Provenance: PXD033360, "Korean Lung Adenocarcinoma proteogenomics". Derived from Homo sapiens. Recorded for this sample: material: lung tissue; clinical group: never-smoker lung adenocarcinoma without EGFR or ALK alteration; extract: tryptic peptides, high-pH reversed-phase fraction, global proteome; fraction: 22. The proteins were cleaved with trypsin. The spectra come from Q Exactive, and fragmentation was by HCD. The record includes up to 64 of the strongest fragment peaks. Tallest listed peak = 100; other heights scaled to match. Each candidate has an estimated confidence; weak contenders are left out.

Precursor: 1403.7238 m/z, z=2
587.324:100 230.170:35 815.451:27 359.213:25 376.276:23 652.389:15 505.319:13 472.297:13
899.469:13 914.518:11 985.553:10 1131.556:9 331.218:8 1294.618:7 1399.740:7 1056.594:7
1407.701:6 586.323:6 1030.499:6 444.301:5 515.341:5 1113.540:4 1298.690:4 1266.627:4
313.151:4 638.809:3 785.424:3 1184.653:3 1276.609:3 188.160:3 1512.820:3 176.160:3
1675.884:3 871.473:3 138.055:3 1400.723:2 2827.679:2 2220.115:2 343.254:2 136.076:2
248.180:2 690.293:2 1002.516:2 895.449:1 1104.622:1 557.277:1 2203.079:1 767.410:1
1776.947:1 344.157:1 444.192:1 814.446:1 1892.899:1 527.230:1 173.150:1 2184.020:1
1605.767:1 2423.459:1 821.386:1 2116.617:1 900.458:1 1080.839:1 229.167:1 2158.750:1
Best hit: [TMT6plex]-ELDPTNMTYITNQAAVYFEK[TMT6plex]
Confidence: 99%
Mods: a TMT 6/10/11-plex tag on the N-terminus and a TMT 6/10/11-plex tag on K20
Elemental formula: C121[13C]8H198N26[15N]2O39S
Monoisotopic mass: 2805.4301 Da
Precursor mass error: +1.1 ppm
Cleavages seen: 18 of 19
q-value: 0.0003
From protein: Stress-induced-phosphoprotein 1 (STIP1, P31948)
Position in protein: 253-272
Order not fixed by the main ion series: P4-T5
Marked peaks: 136.076 is imm(Y) | 230.170 is whole tag | 313.151 is int PTN | 331.218 is a1+ | 344.157 is int TNQ | 359.213 is b1+ | 376.276 is y1+ | 444.192 is int PTNM | 444.301 is a2+ | 472.297 is b2+ | 505.319 is y2+ | 587.324 is b3+ | 652.389 is y3+ | 767.410 is b5-H2O+ | 785.424 is b5+ | 815.451 is y4+ | 871.473 is a6+ | 899.469 is b6+ | 914.518 is y5+ | 985.553 is y6+ | 1002.516 is y15-H2O++ | 1030.499 is b7+ | 1056.594 is y7+ | 1113.540 is b8-H2O+ | 1131.556 is b8+ | 1184.653 is y8+ | 1266.627 is a9+ | 1276.609 is b9-H2O+ | 1294.618 is b9+ | 1298.690 is y9+ | 1399.740 is y10+ | 1407.701 is b10+ | 1512.820 is y11+ | 1605.767 is b12-NH3+ | 1675.884 is y12+ | 1776.947 is y13+ | 2203.079 is y17-NH3+ | 2220.115 is y17+